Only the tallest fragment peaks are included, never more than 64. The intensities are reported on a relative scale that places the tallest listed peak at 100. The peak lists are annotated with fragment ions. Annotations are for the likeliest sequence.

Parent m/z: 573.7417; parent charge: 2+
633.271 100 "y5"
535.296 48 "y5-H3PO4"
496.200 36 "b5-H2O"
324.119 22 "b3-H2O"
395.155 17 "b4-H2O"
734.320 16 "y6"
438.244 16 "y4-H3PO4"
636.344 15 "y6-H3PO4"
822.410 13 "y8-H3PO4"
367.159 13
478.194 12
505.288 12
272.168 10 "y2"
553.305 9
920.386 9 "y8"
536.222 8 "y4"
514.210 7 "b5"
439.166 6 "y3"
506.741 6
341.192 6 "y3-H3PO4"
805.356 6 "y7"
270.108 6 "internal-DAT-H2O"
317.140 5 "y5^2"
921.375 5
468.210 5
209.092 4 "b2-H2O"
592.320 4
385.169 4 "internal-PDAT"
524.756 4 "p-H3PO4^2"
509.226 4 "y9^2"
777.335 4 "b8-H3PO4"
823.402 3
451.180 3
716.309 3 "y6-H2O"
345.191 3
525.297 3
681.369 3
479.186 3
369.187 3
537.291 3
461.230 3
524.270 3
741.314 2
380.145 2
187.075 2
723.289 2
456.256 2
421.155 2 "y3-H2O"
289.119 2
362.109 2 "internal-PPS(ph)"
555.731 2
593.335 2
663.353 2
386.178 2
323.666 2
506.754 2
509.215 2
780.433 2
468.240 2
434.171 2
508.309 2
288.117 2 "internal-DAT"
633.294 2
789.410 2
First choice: EPDATPPS(ph)PR (99%)
Formula: C45H72N13O20P | Monoisotopic mass: 1145.4754 Da | Precursor error: -5.7 ppm | From protein: DNA excision repair protein ERCC-5 (ERCC5, P28715) | Organism: Homo sapiens | Observed mass: 1145.469 Da

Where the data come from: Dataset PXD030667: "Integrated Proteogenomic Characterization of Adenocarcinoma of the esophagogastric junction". The origin of the sample is Homo sapiens. Enzymatic digestion was performed using trypsin. Instrument = autoflex.